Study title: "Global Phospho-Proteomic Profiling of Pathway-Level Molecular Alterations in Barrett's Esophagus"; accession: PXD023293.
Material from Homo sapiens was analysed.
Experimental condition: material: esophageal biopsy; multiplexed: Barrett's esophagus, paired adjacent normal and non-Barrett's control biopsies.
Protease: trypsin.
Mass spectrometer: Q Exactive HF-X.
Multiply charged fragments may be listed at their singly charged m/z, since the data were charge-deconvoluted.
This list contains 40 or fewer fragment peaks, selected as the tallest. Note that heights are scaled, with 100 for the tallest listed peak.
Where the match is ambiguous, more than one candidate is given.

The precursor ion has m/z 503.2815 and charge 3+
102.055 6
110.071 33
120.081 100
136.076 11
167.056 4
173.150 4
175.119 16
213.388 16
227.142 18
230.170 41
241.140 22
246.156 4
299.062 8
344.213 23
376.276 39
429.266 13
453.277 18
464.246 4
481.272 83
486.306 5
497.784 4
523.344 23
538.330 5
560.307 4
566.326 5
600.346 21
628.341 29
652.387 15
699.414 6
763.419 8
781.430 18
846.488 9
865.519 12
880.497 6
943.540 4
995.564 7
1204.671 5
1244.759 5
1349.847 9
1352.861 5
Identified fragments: 376.276 -> y1, 523.344 -> y2, 652.387 -> y3, 781.430 -> y4, 880.497 -> y5, 344.213 -> b1, 481.272 -> b2, 241.140 -> b2++, 628.341 -> b3, 763.419 -> y4-H2O, 464.246 -> b2-NH3, 453.277 -> a2, 600.346 -> a3, 102.055 -> E immonium, 110.071 -> H immonium, 120.081 -> F immonium, 230.170 -> whole tag
Proposed sequence: (tmt)-NHFVEEFK(tmt)
Assignment confidence: 0.99
Mass error: -0.7 ppm
Matched intensity: 73%
Bond coverage: 7 of 7
Protein match: Heat shock 70 kDa protein 1A (HSPA1A, P0DMV8)
Location: 239-246
Cleavage: one end was not made by the enzyme
Residues the ladder does not order: none